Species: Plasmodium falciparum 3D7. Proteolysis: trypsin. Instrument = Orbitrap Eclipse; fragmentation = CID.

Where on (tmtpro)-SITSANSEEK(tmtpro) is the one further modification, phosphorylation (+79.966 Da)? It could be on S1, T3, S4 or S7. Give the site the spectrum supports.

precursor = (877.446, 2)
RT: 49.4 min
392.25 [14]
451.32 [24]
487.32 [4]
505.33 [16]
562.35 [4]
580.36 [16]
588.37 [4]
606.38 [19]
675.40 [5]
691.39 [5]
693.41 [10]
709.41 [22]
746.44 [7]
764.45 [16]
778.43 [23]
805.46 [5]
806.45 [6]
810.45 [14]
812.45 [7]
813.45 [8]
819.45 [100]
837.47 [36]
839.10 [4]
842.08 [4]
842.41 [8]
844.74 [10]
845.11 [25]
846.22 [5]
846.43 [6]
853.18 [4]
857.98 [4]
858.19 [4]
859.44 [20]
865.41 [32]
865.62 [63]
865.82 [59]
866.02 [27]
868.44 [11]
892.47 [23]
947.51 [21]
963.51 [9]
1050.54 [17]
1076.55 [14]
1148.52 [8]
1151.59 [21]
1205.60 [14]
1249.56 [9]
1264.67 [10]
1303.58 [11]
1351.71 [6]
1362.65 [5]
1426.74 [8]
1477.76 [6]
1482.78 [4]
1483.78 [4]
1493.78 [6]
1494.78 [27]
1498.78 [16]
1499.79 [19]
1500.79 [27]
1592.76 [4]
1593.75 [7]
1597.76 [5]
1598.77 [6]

The modification resides on S7; written in full, (tmtpro)-SITSANS(ph)EEK(tmtpro). Placement on S7 fits b4 at 693.41 and b5 at 764.45; placement on S4 does not. On the basis of b3 at 606.38, b4 at 693.41 and b5 at 764.45, the site that fits is S7, not T3. Ion evidence (b2 at 505.33, b3 at 606.38 and b5 at 764.45) fits S7, not S1.

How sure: almost certain, 99%
Annotation: {"392.25": "b1", "451.32": "y1", "487.32": "b2-H2O", "505.33": "b2", "562.35": "y2-H2O", "580.36": "y2", "588.37": "b3-H2O", "606.38": "b3", "675.40": "b4-H2O", "691.39": "y3-H2O", "693.41": "b4", "709.41": "y3", "746.44": "b5-H2O", "764.45": "b5", "778.43": "y4-H3PO4", "868.44": "p-H2O²⁺", "892.47": "y5-H3PO4", "947.51": "b7-H3PO4", "963.51": "y6-H3PO4", "1050.54": "y7-H3PO4", "1076.55": "b8-H3PO4", "1148.52": "y7", "1151.59": "y8-H3PO4", "1205.60": "b9-H3PO4", "1249.56": "y8", "1264.67": "y9-H3PO4", "1303.58": "b9", "1362.65": "y9"}